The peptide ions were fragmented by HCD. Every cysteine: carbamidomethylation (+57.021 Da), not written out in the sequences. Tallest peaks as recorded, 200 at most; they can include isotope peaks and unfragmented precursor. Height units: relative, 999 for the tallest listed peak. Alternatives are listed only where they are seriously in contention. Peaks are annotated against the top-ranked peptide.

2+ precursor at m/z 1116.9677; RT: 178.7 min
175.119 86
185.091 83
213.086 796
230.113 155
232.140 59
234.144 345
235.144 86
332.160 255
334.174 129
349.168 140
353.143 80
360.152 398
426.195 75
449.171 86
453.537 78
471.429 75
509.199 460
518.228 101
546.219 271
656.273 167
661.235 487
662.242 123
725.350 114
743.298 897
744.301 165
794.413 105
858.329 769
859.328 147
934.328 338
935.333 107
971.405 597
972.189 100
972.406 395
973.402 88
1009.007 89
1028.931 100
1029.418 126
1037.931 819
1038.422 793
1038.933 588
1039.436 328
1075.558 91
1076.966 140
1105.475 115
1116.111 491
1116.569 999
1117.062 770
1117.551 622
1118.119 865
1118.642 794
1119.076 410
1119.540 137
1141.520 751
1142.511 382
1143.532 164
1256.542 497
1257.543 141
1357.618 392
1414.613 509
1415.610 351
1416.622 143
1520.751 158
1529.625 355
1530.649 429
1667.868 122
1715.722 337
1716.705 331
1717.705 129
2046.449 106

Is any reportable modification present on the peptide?
No reportable modification.

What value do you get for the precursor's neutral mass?
M = (m/z − 1.00728) × 2 = 2231.921 Da.

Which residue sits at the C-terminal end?
K (lysine).

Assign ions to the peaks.
- internal-PD-CO, 185.091
- internal-PD, 213.086
- y(2)+, 234.144
- y(2)+ iso1, 235.144
- y(3)+, 349.168
- b(4)-H2O+, 353.143
- internal-PDF, 360.152
- y(4)+, 509.199
- b(5)+, 518.228
- internal-PDFGE, 546.219
- y(5)+, 656.273
- y(6)+, 743.298
- y(6)+ iso1, 744.301
- y(7)+, 858.329
- y(7)+ iso1, 859.328
- y(8)+, 971.405
- y(8)+ iso1, 972.406
- y(8)+ iso2, 973.402
- y(19)-H2O++, 1028.931
- y(19)-NH3++, 1029.418
- y(19)++, 1037.931
- y(10)+, 1141.520
- y(11)+, 1256.542
- y(11)+ iso1, 1257.543
- y(12)+, 1357.618
- y(13)+, 1414.613
- y(13)+ iso1, 1415.610
- y(13)+ iso2, 1416.622
- y(14)+, 1529.625
- y(16)+, 1715.722

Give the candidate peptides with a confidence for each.
SAPDFGEDGTDGLLDSFCDSK 99%